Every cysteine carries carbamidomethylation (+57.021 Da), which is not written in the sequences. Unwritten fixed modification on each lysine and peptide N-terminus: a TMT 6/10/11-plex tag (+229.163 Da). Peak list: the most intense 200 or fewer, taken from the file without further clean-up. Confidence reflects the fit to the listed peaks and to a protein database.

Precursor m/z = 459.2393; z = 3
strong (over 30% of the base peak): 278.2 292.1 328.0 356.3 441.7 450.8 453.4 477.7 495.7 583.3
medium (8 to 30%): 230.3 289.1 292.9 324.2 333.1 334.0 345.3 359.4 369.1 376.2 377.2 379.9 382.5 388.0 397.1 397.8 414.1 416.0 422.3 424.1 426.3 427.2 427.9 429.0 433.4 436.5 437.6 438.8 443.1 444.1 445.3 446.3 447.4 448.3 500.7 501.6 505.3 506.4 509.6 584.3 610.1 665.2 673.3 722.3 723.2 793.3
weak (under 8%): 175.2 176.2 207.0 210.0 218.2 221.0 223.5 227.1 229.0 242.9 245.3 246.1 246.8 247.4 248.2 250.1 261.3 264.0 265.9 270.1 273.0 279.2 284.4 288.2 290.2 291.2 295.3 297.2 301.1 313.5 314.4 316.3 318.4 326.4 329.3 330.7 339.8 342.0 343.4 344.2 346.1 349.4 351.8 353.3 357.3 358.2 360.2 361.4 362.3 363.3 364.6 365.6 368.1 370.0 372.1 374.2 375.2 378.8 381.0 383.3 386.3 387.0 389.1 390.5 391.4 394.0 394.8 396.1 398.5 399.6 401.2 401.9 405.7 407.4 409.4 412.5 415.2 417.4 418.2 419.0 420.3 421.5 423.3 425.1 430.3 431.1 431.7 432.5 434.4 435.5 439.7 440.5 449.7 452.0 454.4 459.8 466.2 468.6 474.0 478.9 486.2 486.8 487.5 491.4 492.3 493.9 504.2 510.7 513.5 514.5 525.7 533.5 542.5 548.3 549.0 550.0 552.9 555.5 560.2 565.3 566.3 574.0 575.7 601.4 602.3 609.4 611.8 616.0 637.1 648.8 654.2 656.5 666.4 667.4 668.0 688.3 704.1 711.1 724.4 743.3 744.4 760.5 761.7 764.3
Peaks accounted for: 292.1 b(3)++, 328.0 b(4)++, 356.3 b(5)++, 376.2 y(1)+, 397.1 y(5)++, 453.4 precursor-H2O+++, 505.3 y(2)+, 506.4 y(2)+ M+1, 583.3 b(3)+, 584.3 b(3)+ M+1, 665.2 y(3)+, 666.4 y(3)+ M+1, 722.3 y(4)+, 723.2 y(4)+ M+1, 793.3 y(5)+
Leading candidate: ESHAGCEK
Confidence: 0.99
Calculated mass: 1374.6967 Da | Precursor error: -0.5 ppm | Intensity explained: 23% | Cleavages seen: 5 of 7 | Precursor neutral mass: 1374.696 Da | Specificity: one end was not made by the enzyme | Order not fixed by the main ion series: E1-H3

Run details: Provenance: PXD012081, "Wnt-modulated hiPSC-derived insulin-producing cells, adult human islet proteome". Species: Homo sapiens. The sample was digested using trypsin. Recorded with CID fragmentation (instrument: Orbitrap Fusion). Fragments were measured at unit resolution, so match them within 0.5 m/z.